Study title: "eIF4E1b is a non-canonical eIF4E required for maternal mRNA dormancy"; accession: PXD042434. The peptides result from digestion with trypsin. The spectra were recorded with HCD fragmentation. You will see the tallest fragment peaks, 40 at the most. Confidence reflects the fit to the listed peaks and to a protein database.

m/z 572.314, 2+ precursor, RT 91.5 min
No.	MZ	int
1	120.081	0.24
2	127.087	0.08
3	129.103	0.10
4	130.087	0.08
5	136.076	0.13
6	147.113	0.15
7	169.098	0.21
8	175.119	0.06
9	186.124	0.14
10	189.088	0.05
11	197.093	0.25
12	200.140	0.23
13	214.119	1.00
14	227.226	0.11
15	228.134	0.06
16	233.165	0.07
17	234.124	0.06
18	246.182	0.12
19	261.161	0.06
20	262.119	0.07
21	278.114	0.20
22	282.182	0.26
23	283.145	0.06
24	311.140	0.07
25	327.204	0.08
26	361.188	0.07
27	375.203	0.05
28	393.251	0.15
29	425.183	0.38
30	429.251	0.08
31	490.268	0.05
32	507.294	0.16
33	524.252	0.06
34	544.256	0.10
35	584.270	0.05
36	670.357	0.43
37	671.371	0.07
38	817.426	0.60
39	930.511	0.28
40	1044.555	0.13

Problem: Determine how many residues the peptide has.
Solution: 9 residues in total.

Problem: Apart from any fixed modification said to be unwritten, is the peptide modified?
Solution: No.

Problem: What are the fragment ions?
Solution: 147.113 [y1], 246.182 [y2], 393.251 [y3], 507.294 [y4], 670.357 [y5], 817.426 [y6], 930.511 [y7], 1044.555 [y8], 214.119 [b2], 327.204 [b3], 129.103 [y1-H2O], 130.087 [y1-NH3], 490.268 [y4-NH3], 197.093 [b2-NH3], 186.124 [a2], 200.140 [int NI-CO], 228.134 [int NI], 233.165 [int IF-CO], 234.124 [int NF-CO], 261.161 [int IF], 262.119 [int NF], 278.114 [int YN], 283.145 [int FY-CO], 311.140 [int FY], 361.188 [int NFV], 375.203 [int NIF], 425.183 [int FYN], 524.252 [int YNFV], 120.081 [F immonium], 136.076 [Y immonium]

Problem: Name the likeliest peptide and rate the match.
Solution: VNIFYNFVK (confident, 99%)